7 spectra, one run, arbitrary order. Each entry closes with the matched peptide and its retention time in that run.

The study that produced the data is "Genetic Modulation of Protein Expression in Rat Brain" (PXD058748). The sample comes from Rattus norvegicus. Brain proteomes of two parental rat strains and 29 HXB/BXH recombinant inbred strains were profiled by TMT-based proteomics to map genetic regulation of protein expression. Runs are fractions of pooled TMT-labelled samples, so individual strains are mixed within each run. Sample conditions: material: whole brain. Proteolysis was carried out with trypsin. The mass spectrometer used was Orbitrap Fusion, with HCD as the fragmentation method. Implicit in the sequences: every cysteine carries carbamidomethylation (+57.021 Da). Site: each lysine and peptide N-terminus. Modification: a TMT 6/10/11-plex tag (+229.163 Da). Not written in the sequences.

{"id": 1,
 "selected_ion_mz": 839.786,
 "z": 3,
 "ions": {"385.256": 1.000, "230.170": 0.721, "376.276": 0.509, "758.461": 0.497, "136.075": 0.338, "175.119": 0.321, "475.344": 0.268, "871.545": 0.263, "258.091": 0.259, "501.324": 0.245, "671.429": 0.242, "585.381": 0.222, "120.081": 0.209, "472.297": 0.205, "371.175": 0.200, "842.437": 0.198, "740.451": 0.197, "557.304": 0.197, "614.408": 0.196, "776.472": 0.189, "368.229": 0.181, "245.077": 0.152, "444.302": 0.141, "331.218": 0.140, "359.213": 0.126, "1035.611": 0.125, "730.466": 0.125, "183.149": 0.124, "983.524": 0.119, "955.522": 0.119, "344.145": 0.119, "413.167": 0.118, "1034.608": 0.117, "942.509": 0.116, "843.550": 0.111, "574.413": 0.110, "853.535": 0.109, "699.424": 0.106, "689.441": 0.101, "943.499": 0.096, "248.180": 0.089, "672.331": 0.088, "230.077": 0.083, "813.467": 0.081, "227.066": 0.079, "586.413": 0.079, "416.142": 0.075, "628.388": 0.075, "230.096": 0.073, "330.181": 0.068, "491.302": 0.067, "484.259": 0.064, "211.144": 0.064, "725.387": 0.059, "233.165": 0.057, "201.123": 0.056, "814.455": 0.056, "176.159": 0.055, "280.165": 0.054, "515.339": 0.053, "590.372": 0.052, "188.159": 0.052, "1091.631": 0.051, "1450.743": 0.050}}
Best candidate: TLGLGSLYGENDLLGLDGDPLR
ID confidence: 99%
Assigned peaks: 175.119 y1+ | 385.256 y3+ | 557.304 y5+ | 672.331 y6+ | 842.437 y8+ | 955.522 y9+ | 331.218 b1+ | 444.302 b2+ | 501.324 b3+ | 614.408 b4+ | 671.429 b5+ | 758.461 b6+ | 871.545 b7+ | 1034.608 b8+ | 1091.631 b9+ | 368.229 y3-NH3+ | 740.451 b6-H2O+ | 853.535 b7-H2O+ | 586.413 a4+ | 730.466 a6+ | 843.550 a7+ | 183.149 int. PL-CO | 201.123 int. SL | 211.144 int. PL | 230.077 int. ND | 416.142 int. GEND | 136.075 immonium Y | 230.170 whole tag | 1035.611 b8+ 13C
Eluted at 62.7 min

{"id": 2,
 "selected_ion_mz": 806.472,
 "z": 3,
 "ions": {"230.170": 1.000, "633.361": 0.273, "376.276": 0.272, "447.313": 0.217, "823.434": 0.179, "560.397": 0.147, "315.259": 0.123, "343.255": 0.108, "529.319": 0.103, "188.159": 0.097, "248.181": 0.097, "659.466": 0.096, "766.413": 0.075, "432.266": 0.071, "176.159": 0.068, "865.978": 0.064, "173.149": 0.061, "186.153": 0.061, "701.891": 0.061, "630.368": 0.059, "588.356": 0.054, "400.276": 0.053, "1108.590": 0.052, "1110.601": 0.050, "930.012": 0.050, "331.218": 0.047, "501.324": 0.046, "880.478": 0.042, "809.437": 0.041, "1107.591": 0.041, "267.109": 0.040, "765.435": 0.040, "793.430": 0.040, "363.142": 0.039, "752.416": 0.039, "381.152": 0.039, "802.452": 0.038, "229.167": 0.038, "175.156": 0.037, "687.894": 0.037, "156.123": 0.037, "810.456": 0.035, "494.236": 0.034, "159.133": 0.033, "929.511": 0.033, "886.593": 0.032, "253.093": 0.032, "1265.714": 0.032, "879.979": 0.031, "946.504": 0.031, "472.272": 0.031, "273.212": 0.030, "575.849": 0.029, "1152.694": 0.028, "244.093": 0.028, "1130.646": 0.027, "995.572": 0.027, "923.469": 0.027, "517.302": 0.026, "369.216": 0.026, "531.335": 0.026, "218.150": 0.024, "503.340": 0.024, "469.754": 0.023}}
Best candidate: LGETYKDHENIVIAK
ID confidence: 99%
Assigned peaks: 376.276 y1+ | 447.313 y2+ | 560.397 y3+ | 659.466 y4+ | 886.593 y6+ | 1152.694 y8+ | 343.255 b1+ | 400.276 b2+ | 529.319 b3+ | 630.368 b4+ | 793.430 b5+ | 575.849 b6++ | 1265.714 b7+ | 633.361 b7++ | 701.891 b8++ | 766.413 b9++ | 823.434 b10++ | 879.979 b11++ | 929.511 b12++ | 315.259 a1+ | 501.324 a3+ | 765.435 a5+ | 244.093 int. EN | 253.093 int. DH | 267.109 int. HE | 363.142 int. HEN-H2O | 381.152 int. HEN | 494.236 int. HENI | 230.170 whole tag | 880.478 b11++ 13C | 930.012 b12++ 13C
Eluted at 31.5 min

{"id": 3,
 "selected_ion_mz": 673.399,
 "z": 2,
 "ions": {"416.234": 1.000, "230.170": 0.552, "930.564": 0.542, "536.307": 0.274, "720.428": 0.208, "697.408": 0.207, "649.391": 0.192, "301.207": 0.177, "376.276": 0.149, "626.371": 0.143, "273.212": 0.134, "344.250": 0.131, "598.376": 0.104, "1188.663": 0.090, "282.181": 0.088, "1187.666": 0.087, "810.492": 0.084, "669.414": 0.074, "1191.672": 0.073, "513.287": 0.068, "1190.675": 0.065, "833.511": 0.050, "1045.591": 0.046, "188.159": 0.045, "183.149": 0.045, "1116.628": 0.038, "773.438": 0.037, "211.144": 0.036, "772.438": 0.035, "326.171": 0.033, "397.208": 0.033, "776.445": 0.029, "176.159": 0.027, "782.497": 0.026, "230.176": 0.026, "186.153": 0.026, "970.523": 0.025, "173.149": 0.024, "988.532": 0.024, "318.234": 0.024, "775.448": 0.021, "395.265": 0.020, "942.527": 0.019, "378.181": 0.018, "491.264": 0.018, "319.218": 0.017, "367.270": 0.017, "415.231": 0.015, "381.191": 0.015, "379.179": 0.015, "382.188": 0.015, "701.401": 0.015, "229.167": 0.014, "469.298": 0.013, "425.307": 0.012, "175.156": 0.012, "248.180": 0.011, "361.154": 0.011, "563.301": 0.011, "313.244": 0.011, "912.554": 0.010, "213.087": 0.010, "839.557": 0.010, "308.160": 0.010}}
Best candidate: ADPLALCK
ID confidence: 99%
Assigned peaks: 376.276 y1+ | 536.307 y2+ | 649.391 y3+ | 720.428 y4+ | 833.511 y5+ | 930.564 y6+ | 1045.591 y7+ | 301.207 b1+ | 416.234 b2+ | 513.287 b3+ | 626.371 b4+ | 697.408 b5+ | 810.492 b6+ | 970.523 b7+ | 273.212 a1+ | 598.376 a4+ | 669.414 a5+ | 782.497 a6+ | 942.527 a7+ | 183.149 int. PL-CO | 211.144 int. PL | 213.087 int. DP | 282.181 int. PLA | 326.171 int. DPL | 395.265 int. PLAL | 397.208 int. DPLA | 230.170 whole tag
Eluted at 33.5 min

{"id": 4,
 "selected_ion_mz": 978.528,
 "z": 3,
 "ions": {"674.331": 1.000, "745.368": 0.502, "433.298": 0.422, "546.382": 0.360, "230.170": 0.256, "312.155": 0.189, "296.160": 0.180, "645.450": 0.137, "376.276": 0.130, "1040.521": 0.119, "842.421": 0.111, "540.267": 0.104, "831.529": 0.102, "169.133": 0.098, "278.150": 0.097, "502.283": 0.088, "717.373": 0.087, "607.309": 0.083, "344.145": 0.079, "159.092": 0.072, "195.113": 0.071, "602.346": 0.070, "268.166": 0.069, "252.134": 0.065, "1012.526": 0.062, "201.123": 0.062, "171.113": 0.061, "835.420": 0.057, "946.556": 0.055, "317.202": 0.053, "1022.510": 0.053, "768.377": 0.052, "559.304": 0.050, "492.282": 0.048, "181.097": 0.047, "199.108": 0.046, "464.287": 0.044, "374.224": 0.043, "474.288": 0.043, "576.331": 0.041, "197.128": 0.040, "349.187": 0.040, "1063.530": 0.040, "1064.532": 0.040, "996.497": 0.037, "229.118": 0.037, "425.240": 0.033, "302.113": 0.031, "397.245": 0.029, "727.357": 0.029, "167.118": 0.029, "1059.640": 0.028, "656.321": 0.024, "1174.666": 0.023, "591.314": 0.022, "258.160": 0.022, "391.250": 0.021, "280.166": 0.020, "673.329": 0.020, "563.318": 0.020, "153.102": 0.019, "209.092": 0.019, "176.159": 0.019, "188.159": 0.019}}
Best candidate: SGQGDAPPTPPTPVDLDLDWVLGK
ID confidence: 99%
Assigned peaks: 376.276 y1+ | 433.298 y2+ | 546.382 y3+ | 645.450 y4+ | 831.529 y5+ | 946.556 y6+ | 1059.640 y7+ | 1174.666 y8+ | 317.202 b1+ | 374.224 b2+ | 502.283 b3+ | 559.304 b4+ | 674.331 b5+ | 745.368 b6+ | 842.421 b7+ | 1040.521 b9+ | 656.321 b5-H2O+ | 727.357 b6-H2O+ | 1022.510 b9-H2O+ | 474.288 a3+ | 717.373 a6+ | 1012.526 a9+ | 167.118 int. PP-CO | 169.133 int. PV-CO | 171.113 int. LG | 181.097 int. PT-H2O | 195.113 int. PP | 197.128 int. PV | 199.108 int. PT | 201.123 int. DL-CO | 229.118 int. DL | 278.150 int. PPT-H2O | 296.160 int. PPT | 302.113 int. DW | 312.155 int. PVD | 344.145 int. DLD | 425.240 int. PVDL | 492.282 int. PPTPV | 540.267 int. PVDLD | 591.314 int. PPTPPT | 607.309 int. PPTPVD | 159.092 immonium W | 230.170 whole tag
Eluted at 63.5 min

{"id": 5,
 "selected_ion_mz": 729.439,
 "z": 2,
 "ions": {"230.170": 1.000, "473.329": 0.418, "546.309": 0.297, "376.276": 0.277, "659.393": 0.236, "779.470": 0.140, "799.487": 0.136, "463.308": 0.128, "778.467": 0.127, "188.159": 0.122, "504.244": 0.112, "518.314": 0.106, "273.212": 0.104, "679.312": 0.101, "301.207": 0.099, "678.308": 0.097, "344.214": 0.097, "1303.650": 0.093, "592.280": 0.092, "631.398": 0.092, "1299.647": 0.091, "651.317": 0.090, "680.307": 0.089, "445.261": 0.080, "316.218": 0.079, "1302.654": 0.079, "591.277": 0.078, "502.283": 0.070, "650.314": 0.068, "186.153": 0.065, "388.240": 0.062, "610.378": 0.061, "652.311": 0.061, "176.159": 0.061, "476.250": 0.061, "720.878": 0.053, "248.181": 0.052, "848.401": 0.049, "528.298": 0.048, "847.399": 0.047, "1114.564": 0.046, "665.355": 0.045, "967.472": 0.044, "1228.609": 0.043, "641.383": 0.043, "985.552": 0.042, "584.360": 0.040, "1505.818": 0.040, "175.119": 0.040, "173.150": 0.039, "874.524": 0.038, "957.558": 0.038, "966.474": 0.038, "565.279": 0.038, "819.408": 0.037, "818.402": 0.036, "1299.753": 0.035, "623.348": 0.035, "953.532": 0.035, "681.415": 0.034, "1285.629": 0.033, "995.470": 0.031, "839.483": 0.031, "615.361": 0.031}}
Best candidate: ASGTLPTQPK
ID confidence: 99%
Assigned peaks: 376.276 y1+ | 473.329 y2+ | 799.487 y5+ | 301.207 b1+ | 388.240 b2+ | 445.261 b3+ | 546.309 b4+ | 659.393 b5+ | 985.552 b8+ | 584.360 y3-NH3+ | 528.298 b4-H2O+ | 641.383 b5-H2O+ | 839.483 b7-H2O+ | 273.212 a1+ | 518.314 a4+ | 631.398 a5+ | 957.558 a8+ | 230.170 whole tag
Another precursor seems to contribute: NCSSPAFSK [z=2] - 463.308 y2+ | 504.244 b2+ | 591.277 b3+ | 610.378 y3+ | 678.308 b4+ | 681.415 y4+ | 778.467 y5+
Eluted at 20.5 min

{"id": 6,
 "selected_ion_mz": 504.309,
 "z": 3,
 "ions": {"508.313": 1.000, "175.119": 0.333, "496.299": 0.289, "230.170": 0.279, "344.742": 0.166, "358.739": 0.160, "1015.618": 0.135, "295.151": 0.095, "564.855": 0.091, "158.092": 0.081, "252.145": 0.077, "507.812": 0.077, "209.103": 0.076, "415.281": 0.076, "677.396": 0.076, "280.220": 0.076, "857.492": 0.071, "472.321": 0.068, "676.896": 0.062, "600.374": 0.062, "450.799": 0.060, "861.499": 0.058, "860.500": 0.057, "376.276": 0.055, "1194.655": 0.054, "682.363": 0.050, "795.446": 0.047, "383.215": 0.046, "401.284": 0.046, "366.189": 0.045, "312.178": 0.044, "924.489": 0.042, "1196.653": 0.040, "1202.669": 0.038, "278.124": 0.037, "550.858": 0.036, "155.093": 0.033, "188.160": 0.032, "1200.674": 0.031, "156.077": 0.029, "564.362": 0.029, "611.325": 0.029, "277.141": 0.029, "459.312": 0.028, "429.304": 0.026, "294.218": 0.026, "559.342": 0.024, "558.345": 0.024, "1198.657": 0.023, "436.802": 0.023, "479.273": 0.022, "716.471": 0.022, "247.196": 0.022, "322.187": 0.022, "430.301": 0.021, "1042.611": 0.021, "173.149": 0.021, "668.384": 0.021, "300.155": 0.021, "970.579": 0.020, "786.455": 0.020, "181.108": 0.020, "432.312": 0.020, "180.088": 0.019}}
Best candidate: KELADIAHR
ID confidence: 99%
Assigned peaks: 175.119 y1+ | 312.178 y2+ | 383.215 y3+ | 496.299 y4+ | 611.325 y5+ | 682.363 y6+ | 795.446 y7+ | 924.489 y8+ | 294.218 b1++ | 716.471 b2+ | 358.739 b2++ | 415.281 b3++ | 450.799 b4++ | 1015.618 b5+ | 508.313 b5++ | 564.855 b6++ | 600.374 b7++ | 158.092 y1-NH3+ | 295.151 y2-NH3+ | 366.189 y3-NH3+ | 479.273 y4-NH3+ | 181.108 int. AH-CO | 209.103 int. AH | 300.155 int. LAD | 322.187 int. IAH | 230.170 whole tag
Eluted at 19.0 min

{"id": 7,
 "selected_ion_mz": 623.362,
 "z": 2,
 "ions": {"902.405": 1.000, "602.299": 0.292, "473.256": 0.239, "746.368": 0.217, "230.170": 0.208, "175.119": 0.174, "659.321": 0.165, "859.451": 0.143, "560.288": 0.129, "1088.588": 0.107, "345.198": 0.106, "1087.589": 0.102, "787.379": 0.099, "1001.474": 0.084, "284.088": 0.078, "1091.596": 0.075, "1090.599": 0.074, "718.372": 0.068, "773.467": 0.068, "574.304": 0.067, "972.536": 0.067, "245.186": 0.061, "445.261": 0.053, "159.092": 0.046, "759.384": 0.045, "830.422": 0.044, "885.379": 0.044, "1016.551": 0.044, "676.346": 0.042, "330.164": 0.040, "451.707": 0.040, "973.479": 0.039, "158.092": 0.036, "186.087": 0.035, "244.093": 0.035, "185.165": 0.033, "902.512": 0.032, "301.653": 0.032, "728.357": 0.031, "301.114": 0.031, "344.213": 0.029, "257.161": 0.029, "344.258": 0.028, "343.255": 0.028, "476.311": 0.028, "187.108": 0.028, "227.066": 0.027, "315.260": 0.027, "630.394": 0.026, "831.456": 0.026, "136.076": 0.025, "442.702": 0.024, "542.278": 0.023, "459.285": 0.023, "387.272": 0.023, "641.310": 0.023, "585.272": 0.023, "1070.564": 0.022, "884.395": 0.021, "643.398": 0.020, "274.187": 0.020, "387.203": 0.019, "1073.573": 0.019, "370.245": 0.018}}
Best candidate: NESWILVR
ID confidence: 99%
Assigned peaks: 175.119 y1+ | 274.187 y2+ | 387.272 y3+ | 773.467 y6+ | 902.512 y7+ | 344.213 b1+ | 473.256 b2+ | 560.288 b3+ | 746.368 b4+ | 859.451 b5+ | 972.536 b6+ | 158.092 y1-NH3+ | 257.161 y2-NH3+ | 370.245 y3-NH3+ | 542.278 b3-H2O+ | 728.357 b4-H2O+ | 445.261 a2+ | 718.372 a4+ | 831.456 a5+ | 387.203 int. SWI | 159.092 immonium W | 230.170 whole tag
Eluted at 37.6 min